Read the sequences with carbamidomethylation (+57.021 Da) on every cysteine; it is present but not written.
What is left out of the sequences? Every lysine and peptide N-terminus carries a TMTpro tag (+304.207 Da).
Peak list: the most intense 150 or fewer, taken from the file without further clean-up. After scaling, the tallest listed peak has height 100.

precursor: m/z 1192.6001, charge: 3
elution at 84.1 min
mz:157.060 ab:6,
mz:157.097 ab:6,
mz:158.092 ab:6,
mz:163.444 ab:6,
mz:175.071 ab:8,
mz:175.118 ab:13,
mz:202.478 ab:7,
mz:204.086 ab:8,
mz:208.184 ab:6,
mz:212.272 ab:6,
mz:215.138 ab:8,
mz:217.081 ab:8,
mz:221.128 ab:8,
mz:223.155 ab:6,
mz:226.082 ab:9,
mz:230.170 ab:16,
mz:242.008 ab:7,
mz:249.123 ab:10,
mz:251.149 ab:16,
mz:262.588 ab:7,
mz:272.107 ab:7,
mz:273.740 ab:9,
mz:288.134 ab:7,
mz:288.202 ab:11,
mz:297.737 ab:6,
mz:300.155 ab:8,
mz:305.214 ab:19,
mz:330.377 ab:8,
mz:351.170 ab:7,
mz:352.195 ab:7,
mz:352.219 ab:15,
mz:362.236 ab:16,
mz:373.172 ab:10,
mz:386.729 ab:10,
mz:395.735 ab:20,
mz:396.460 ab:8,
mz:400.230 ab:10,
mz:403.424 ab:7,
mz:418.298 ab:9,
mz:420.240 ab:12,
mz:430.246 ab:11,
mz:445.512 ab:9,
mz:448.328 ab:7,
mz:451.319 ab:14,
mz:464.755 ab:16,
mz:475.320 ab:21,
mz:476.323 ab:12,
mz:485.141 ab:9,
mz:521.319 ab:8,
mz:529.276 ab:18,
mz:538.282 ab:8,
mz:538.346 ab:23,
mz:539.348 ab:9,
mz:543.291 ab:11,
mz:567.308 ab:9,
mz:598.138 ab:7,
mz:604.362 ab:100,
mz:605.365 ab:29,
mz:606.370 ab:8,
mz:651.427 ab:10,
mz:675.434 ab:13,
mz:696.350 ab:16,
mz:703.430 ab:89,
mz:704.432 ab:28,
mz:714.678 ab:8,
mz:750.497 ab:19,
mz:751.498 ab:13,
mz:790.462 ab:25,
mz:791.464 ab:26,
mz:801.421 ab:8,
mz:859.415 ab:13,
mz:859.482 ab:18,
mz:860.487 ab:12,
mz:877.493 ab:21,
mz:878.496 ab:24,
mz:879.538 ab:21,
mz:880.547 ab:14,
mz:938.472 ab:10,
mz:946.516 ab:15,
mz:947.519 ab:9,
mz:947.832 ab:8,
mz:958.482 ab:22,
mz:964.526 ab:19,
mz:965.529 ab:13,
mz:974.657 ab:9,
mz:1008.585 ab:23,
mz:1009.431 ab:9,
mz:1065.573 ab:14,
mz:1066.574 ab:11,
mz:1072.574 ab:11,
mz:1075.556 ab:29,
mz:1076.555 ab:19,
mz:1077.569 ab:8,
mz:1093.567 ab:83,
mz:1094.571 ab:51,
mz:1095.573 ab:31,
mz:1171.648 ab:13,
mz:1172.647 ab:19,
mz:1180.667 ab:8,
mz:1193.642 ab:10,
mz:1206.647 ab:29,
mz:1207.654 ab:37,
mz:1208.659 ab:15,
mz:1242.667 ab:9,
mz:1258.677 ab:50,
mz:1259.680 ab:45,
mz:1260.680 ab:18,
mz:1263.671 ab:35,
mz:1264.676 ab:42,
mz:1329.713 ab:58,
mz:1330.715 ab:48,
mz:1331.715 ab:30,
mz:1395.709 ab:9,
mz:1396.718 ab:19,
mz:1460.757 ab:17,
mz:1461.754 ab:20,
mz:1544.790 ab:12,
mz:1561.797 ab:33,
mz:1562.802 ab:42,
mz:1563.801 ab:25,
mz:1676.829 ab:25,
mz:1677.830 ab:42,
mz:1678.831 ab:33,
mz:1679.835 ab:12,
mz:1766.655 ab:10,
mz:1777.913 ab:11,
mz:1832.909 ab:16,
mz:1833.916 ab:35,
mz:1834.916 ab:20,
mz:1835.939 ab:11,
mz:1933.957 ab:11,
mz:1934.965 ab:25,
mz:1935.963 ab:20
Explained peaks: 175.118 -> y1 +R, 288.202 -> y2 +L, 538.346 -> y4 +HL, 651.427 -> y5 +L, 750.497 -> y6 +V, 879.538 -> y7 +E, 1008.585 -> y8 +E, 1171.648 -> y9 +Y, 1258.677 -> y10 +S, 1329.713 -> y11 +A, 1460.757 -> y12 +M, 1561.797 -> y13 +T, 1676.829 -> y14 +D, 1832.909 -> y16 +GV, 1933.957 -> y17 +T, 362.236 -> b1 +G, 475.320 -> b2 +I, 604.362 -> b3 +E, 703.430 -> b4 +V, 790.462 -> b5 +S, 877.493 -> b6 +S, 964.526 -> b7 +S, 1093.567 -> b8 +E, 1206.647 -> b9 +L, 1263.671 -> b10 +G, 158.092 -> y1-NH3, 521.319 -> y4-NH3, 958.482 -> y17-H2O++, 859.482 -> b6-H2O, 946.516 -> b7-H2O, 1075.556 -> b8-H2O, 675.434 -> a4, 1065.573 -> a8, 157.060 -> internal-SS-H2O, 157.097 -> internal-GV, 175.071 -> internal-SS, 217.081 -> internal-SE, 221.128 -> internal-TF-CO, 223.155 -> internal-LH-CO, 249.123 -> internal-TF, 251.149 -> internal-LH, 300.155 -> internal-ELG, 373.172 -> internal-TGVD, 305.214 -> tag ion, 476.323 -> b2 isotope, 539.348 -> y4 isotope, 605.365 -> b3 isotope, 606.370 -> b3 2nd isotope, 704.432 -> b4 isotope, 751.498 -> y6 isotope, 860.487 -> b6-H2O isotope, 878.496 -> b6 isotope, 880.547 -> y7 isotope, 947.519 -> b7-H2O isotope, 965.529 -> b7 isotope, 1066.574 -> a8 isotope, 1076.555 -> b8-H2O isotope, 1094.571 -> b8 isotope, 1095.573 -> b8 2nd isotope, 1172.647 -> y9 isotope, 1207.654 -> b9 isotope, 1208.659 -> b9 2nd isotope, 1259.680 -> y10 isotope, 1260.680 -> y10 2nd isotope, 1264.676 -> b10 isotope, 1330.715 -> y11 isotope, 1331.715 -> y11 2nd isotope, 1461.754 -> y12 isotope, 1562.802 -> y13 isotope, 1563.801 -> y13 2nd isotope, 1677.830 -> y14 isotope, 1678.831 -> y14 2nd isotope, 1679.835 -> y14 3rd isotope, 1934.965 -> y17 isotope, 1935.963 -> y17 2nd isotope
First choice: GIEVSSSELGMTFTGVDTMASYEEVLHLLR - firm, 99%
Elemental formula: C150[13C]7H252N36[15N]2O52S2
Calculated mass: 3574.7860 Da
Precursor error: -2.1 ppm
Matched intensity: 74%
Cleavages seen: 25 of 29
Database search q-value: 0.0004
Taxon: Homo sapiens

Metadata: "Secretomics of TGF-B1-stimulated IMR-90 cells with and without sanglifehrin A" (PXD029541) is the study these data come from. The specimen is from Homo sapiens. Recorded for this sample: strain: IMR-90; material: lung fibroblast culture supernatant (secretome); method: TMT multiplexed, Orbitrap Fusion Lumos; extract: tryptic peptides. The sample was digested using trypsin.